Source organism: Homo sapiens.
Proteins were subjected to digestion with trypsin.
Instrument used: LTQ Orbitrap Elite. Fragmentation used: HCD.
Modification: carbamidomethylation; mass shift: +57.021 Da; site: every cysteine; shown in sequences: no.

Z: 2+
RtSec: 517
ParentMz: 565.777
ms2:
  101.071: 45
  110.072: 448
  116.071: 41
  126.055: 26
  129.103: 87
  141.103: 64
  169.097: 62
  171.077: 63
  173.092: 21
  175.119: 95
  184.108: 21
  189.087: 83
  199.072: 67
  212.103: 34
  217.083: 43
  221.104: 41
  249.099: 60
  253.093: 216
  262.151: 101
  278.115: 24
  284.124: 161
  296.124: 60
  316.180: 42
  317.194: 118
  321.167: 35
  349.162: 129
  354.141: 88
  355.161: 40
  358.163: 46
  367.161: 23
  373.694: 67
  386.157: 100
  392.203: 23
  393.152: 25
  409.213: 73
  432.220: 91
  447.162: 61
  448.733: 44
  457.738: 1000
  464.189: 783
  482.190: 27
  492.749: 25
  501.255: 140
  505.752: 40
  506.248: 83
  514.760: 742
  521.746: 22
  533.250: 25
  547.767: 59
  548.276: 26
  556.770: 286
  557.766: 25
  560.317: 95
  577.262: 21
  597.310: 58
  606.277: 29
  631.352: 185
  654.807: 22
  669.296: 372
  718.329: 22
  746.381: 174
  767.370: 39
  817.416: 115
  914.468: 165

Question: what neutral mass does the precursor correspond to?
By the relation M = (m/z − 1.00728) × 2, M is 1129.539 Da.

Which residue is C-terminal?
R, that is, arginine.

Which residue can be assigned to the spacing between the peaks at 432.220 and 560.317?
With a residue mass of 128.095, lysine (K) matches the gap of 128.097.

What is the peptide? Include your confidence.
ESPADAKDAAR [almost certain]

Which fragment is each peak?
141.103	internal PA-28
169.097	internal PA
175.119	y1
189.087	a2
199.072	b2-18
217.083	b2
284.124	internal PAD
296.124	b3-18
316.180	y6(2+)
317.194	y3
355.161	internal PADA
367.161	b4-18
373.694	y7(2+)
409.213	y8(2+)
432.220	y4
448.733	y9-18(2+)
457.738	y9(2+)
482.190	b5-18
501.255	y10(2+)
556.770	precursor-18(2+)
560.317	y5
631.352	y6
746.381	y7
817.416	y8
914.468	y9

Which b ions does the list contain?
b2.

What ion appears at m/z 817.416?
You are looking at y8 at m/z 817.416, which corresponds to the last 8 residues (ADAKDAAR), charge 1+.

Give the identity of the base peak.
That's y9(2+) at m/z 457.738, in other words the last 9 residues (PADAKDAAR), charge 2+.